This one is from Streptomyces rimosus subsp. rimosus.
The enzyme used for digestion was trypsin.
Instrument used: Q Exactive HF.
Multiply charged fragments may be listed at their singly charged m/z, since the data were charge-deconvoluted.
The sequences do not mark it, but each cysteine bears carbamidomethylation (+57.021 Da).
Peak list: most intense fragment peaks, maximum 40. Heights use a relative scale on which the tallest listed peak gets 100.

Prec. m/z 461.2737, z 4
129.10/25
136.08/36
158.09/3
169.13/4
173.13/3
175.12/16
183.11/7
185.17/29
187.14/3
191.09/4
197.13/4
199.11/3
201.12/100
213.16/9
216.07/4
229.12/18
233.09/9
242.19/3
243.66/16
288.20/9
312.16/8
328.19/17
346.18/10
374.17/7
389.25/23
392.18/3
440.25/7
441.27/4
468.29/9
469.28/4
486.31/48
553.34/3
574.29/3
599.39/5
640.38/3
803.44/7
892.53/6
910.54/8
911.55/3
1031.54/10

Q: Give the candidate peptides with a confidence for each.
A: VIDLYSLKPVDLPTLR
Probability correct: 0.99

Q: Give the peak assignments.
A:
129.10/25 ?
136.08/36 immonium Y
158.09/3 y1-NH3
169.13/4 int PV-CO
173.13/3 int SL-CO
175.12/16 y1
183.11/7 int SL-H2O
185.17/29 a2
187.14/3 ?
191.09/4 ?
197.13/4 int PV
199.11/3 int PT
201.12/100 int SL
213.16/9 b2
216.07/4 ?
229.12/18 int ID
233.09/9 ?
242.19/3 int LK
243.66/16 y4++
288.20/9 y2
312.16/8 int PVD
328.19/17 b3
346.18/10 ?
374.17/7 ?
389.25/23 y3
392.18/3 int DLY
440.25/7 int KPVD
441.27/4 b4
468.29/9 y4-H2O
469.28/4 y4-NH3
486.31/48 y4
553.34/3 ?
574.29/3 ?
599.39/5 y5
640.38/3 ?
803.44/7 ?
892.53/6 y8-H2O
910.54/8 y8
911.55/3 ?
1031.54/10 ?

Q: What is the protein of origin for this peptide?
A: Transketolase 2 (tktB, A0ABY3YVY9), residues 530 to 545.

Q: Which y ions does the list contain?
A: y1, y2, y3, y4, y5 and y8.